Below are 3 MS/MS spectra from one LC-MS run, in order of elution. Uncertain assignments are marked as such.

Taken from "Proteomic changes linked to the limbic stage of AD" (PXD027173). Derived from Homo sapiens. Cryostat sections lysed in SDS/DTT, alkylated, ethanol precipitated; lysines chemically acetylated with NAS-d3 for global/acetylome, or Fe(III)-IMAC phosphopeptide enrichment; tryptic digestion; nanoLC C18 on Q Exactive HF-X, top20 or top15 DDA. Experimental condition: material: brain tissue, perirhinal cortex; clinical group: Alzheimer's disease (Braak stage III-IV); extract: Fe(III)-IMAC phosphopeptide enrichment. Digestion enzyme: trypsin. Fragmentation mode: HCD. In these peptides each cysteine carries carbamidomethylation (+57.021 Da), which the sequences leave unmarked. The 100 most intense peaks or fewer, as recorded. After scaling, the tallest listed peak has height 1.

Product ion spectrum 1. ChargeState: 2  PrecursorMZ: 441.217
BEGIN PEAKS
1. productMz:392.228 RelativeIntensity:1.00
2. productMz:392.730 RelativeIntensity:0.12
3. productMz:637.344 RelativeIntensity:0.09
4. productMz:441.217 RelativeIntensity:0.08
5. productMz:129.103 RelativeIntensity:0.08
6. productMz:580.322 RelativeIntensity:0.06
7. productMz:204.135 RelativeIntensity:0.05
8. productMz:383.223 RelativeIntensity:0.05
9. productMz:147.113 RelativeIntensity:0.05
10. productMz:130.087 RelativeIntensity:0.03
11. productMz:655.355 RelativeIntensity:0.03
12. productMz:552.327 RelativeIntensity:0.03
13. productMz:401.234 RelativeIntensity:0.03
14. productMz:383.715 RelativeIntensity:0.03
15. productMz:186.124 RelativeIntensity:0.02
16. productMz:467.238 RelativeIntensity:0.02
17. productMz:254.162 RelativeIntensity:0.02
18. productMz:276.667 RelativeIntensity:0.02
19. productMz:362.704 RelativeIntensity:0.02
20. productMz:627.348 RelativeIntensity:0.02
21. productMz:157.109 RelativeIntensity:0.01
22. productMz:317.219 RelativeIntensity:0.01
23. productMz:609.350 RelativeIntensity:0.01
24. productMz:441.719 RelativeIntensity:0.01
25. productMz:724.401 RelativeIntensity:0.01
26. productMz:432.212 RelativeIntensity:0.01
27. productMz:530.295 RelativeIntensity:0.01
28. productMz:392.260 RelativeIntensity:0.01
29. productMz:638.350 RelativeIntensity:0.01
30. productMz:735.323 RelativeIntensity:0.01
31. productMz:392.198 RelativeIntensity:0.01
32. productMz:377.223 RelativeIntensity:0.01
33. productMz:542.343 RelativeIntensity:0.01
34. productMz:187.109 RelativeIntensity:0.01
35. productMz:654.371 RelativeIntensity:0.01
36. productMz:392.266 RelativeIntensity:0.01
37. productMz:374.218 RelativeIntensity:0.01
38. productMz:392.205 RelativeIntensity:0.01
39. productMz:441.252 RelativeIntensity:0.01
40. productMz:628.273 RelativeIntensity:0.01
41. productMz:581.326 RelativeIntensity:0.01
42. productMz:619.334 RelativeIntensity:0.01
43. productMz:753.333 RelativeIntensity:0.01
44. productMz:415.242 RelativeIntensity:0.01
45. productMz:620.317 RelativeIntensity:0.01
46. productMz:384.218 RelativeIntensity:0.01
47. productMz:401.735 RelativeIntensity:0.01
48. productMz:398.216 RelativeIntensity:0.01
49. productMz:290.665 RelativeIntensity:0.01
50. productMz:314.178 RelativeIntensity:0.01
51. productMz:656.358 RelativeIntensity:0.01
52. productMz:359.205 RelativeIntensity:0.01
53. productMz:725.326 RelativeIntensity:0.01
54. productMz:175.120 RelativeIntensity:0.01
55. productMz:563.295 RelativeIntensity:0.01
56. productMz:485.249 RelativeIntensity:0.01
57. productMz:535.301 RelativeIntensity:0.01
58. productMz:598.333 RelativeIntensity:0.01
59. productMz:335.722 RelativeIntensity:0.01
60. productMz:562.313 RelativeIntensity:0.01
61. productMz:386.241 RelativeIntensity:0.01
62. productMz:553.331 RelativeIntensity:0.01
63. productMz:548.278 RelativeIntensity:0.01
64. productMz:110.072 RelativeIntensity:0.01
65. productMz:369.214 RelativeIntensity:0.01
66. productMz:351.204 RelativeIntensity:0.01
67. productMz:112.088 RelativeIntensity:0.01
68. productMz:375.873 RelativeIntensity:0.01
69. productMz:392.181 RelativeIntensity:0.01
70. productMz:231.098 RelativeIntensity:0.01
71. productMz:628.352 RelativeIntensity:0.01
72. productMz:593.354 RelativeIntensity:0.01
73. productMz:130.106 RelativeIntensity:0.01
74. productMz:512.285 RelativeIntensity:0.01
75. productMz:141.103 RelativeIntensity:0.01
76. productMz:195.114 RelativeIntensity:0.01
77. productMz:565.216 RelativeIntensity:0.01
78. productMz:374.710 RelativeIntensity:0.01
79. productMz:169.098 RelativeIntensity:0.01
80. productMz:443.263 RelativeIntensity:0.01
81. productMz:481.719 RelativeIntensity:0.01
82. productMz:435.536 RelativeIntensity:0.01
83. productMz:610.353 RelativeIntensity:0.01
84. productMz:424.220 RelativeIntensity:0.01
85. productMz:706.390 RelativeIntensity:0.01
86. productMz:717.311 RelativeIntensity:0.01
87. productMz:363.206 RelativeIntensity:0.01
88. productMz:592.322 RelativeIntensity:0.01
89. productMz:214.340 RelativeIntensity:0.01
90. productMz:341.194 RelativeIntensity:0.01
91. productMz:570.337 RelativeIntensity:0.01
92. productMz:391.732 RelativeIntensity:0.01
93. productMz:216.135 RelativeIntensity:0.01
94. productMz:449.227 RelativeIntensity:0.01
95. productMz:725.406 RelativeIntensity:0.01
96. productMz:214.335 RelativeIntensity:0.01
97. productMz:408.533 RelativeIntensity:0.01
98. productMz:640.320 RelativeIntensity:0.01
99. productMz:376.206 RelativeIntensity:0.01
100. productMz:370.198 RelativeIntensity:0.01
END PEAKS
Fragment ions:
147.113 y1 +K
204.135 y2 +G
317.219 y3 +L
628.273 y6 +S(ph)GS
725.326 y7 +P
254.162 b2 +RP
565.216 b5 +S(ph)GS
735.323 b7 +LG
129.103 y1-H2O
130.087 y1-NH3
186.124 y2-H2O
187.109 y2-NH3
386.241 y4-H2O
443.263 y5-H2O
530.295 y6-H3PO4
627.348 y7-H3PO4
314.178 y7-H3PO4(2+)
467.238 b5-H3PO4
580.322 b6-H3PO4
290.665 b6-H3PO4(2+)
637.344 b7-H3PO4
717.311 b7-H2O
392.228 precursor-H3PO4(2+)
432.212 precursor-H2O(2+)
441.217 precursor(2+)
112.088 imm R-NH3
130.106 y1-H2O M+1
392.730 precursor-H3PO4(2+) M+1
441.719 precursor(2+) M+1
581.326 b6-H3PO4 M+1
628.352 y7-H3PO4 M+1
638.350 b7-H3PO4 M+1
Putative peptide: RPS(ph)GSLGK (prob. 0.55); else RPSGS(ph)LGK (prob. 0.40)
Protein match: G-protein coupled receptor family C group 5 member B (GPRC5B, Q9NZH0) | Observed mass: 880.419 Da

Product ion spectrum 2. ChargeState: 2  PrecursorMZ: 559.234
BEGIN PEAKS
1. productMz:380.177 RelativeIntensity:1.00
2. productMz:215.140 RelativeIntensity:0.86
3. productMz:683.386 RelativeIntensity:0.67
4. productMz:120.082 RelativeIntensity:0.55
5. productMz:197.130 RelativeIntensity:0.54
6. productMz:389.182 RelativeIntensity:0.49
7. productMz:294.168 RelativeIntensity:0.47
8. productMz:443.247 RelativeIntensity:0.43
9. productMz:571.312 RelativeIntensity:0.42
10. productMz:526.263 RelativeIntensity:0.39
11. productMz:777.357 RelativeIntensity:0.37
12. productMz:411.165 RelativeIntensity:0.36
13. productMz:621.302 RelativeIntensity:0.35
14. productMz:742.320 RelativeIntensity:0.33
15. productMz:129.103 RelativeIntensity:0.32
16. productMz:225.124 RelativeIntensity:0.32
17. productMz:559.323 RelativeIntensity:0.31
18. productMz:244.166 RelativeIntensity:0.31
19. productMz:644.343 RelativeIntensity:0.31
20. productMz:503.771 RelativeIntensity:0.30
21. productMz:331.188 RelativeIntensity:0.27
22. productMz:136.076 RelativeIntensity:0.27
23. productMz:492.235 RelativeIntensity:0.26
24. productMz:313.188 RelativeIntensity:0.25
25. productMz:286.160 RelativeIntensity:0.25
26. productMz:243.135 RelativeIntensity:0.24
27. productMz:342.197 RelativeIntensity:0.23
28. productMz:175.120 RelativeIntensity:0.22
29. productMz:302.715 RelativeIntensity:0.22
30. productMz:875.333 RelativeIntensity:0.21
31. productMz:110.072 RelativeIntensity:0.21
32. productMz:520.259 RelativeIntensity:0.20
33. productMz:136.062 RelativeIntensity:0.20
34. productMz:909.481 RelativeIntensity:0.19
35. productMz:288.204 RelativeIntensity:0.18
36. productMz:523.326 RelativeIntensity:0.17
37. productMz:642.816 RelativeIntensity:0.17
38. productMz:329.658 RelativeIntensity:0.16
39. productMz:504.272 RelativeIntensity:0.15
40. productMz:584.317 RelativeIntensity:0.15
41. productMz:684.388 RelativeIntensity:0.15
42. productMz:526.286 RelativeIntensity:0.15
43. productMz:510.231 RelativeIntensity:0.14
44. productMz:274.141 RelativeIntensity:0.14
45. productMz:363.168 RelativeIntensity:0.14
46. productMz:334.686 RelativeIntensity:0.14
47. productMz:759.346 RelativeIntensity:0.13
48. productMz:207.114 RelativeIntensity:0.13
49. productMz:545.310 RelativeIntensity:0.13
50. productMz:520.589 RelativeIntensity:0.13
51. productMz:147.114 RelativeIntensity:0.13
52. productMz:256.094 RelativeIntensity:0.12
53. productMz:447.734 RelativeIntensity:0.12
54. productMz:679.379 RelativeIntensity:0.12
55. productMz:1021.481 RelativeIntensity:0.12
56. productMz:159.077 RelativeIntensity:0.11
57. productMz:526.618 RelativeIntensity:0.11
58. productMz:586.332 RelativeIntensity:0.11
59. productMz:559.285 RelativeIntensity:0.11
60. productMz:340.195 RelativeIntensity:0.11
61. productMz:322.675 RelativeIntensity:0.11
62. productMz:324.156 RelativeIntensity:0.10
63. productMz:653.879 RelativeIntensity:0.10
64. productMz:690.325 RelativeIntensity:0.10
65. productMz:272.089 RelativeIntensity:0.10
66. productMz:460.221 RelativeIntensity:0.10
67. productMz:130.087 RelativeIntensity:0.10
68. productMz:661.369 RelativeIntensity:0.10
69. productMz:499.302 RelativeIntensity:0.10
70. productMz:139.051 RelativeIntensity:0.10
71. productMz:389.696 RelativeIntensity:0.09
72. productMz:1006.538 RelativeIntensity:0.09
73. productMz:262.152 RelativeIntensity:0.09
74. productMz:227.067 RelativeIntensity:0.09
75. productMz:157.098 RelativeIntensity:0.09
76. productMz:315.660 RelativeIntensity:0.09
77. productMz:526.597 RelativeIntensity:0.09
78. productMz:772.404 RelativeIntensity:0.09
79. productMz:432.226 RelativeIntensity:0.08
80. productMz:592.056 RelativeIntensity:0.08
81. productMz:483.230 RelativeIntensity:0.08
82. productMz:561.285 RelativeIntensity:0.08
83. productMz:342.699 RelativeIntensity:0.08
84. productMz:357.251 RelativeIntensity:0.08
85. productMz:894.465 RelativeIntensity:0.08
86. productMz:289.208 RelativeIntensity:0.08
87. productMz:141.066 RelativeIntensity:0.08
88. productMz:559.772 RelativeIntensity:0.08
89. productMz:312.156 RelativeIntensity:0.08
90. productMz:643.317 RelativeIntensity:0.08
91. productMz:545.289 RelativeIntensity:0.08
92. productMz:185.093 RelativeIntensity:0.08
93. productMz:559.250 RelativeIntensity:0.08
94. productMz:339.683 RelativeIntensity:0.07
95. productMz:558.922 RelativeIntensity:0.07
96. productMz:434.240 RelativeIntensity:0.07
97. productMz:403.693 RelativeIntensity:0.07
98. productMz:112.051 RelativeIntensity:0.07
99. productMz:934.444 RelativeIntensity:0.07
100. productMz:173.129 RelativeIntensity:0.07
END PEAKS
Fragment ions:
147.114 y1 +K
244.166 y2 +P
411.165 y3 +S(ph)
621.302 y5 +PI
875.333 y7 +SS(ph)
243.135 b2 +EL
129.103 y1-H2O
130.087 y1-NH3
313.188 y3-H3PO4
523.326 y5-H3PO4
690.325 y6-H3PO4
777.357 y7-H3PO4
389.182 y7-H3PO4(2+)
225.124 b2-H2O
312.156 b3-H2O
215.140 a2
Putative peptide: ELSS(ph)PIS(ph)PK (prob. 0.95)
Elemental formula: C42H74N10O21P2 | Intensity explained: 24% | Cleavages seen: 5 of 8 | Protein match: Microtubule-associated protein 1A (MAP1A, P78559) | Observed mass: 1116.453 Da

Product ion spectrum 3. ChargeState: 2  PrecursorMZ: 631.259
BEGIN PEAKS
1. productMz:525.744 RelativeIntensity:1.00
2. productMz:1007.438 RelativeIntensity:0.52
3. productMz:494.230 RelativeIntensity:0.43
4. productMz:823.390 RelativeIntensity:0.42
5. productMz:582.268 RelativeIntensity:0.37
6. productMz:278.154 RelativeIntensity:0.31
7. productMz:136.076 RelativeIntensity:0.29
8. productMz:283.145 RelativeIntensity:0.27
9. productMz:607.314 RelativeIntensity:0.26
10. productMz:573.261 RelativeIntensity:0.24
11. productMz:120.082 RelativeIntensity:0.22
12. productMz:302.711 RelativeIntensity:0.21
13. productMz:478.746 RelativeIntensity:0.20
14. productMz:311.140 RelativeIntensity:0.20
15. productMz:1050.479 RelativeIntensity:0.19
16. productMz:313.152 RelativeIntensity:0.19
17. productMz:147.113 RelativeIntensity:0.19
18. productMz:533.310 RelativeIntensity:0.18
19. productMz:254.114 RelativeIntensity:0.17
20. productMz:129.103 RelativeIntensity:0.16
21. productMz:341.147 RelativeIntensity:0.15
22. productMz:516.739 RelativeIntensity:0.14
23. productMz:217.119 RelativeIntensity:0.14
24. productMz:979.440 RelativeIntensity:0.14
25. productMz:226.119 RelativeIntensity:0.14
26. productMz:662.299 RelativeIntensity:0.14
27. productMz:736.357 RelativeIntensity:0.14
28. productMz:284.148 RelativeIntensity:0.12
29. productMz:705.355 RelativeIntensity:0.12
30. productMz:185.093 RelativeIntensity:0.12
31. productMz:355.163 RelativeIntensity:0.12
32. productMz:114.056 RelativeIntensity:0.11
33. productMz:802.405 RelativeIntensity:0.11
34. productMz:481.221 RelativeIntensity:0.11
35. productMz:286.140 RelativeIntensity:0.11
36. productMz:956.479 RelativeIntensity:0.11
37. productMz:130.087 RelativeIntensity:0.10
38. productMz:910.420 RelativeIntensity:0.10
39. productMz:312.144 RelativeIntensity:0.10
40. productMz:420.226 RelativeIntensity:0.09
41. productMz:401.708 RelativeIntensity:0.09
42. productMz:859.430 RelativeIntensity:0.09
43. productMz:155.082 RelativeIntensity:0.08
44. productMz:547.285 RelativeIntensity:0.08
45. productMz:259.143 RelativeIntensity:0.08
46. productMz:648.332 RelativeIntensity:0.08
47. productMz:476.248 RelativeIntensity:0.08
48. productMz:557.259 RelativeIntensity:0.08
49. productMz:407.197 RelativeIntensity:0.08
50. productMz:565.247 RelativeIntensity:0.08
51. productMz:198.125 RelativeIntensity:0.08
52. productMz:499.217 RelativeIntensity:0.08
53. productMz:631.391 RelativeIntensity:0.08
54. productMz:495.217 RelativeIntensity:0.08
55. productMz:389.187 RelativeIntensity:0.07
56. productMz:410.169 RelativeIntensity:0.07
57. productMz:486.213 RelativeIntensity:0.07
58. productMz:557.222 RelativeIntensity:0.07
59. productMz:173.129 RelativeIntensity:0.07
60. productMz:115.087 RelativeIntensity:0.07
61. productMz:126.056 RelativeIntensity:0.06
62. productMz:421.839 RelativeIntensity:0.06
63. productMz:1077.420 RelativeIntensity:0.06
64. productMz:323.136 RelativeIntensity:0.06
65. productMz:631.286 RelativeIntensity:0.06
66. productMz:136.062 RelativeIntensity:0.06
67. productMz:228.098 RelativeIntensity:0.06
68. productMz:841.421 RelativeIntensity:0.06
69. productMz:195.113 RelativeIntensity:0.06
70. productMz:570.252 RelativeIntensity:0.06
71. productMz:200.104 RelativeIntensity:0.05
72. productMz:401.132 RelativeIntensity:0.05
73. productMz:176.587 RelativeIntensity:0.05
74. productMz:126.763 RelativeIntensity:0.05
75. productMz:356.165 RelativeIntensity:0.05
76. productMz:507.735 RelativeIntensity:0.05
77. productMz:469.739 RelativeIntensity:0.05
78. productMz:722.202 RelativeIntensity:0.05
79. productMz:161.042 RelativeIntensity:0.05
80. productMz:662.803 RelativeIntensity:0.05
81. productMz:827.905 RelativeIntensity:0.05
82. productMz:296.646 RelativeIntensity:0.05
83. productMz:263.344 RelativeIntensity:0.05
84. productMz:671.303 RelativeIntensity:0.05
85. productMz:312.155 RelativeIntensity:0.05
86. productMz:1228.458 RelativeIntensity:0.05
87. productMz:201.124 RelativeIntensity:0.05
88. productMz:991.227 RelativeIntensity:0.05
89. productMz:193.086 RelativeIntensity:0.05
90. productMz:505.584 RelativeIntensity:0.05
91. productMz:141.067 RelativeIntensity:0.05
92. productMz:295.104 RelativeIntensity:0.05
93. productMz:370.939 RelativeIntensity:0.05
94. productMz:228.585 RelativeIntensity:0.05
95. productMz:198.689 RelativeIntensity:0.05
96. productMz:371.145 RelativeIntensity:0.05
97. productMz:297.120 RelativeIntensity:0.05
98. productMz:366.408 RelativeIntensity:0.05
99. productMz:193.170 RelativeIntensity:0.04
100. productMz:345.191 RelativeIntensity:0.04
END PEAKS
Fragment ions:
147.113 y1 +K
278.154 y2 +M
407.197 y3 +E
494.230 y4 +S
607.314 y5 +I
736.357 y6 +E
823.390 y7 +S
910.420 y8 +S
1077.420 y9 +S(ph)
114.056 b1 +(ac)-A
185.093 b2 +A
129.103 y1-H2O
130.087 y1-NH3
389.187 y3-H2O
979.440 y9-H3PO4
1050.479 y10-H3PO4
525.744 y10-H3PO4(2+)
254.114 b3-H3PO4
341.147 b4-H3PO4
557.222 b6-H3PO4
582.268 precursor-H3PO4(2+)
Putative peptide: (ac)-AAS(ph)SSEISEMK (prob. 0.98)
Elemental formula: C47H81N12O24PS | Intensity explained: 39% | Cleavages seen: 10 of 10 | Protein match: Proline-rich transmembrane protein 2 (PRRT2, Q7Z6L0) | Observed mass: 1260.503 Da